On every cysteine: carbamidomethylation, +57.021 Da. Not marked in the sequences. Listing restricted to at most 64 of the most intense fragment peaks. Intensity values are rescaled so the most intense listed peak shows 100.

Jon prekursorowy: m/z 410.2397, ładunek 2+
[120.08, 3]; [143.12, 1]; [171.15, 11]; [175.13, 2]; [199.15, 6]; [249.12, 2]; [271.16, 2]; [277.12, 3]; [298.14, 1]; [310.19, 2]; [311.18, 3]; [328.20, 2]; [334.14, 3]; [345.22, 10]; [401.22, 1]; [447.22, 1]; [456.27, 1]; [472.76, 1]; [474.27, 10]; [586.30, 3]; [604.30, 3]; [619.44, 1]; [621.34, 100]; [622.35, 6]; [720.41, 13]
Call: VVFEGLR (almost certain, 99%)
Calculated mass: 818.4650 Da | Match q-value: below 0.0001 | Organism: Mus musculus | Residues whose order the peaks leave open: G5-R7
Explained peaks: 621.34: y5+; 720.41: y6+; 171.15: a2+; 345.22: y3+; 474.27: y4+; 311.18: y5++; 604.30: y5-NH3+; 277.12: int FE; 120.08: imm F; 334.14: int FEG; 328.20: b3-H2O+

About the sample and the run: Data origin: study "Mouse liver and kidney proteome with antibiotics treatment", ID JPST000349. The analysed material came from Mus musculus. Experimental condition: material: kidney. Proteolysis was carried out with trypsin. Instrument of acquisition: TripleTOF 5600.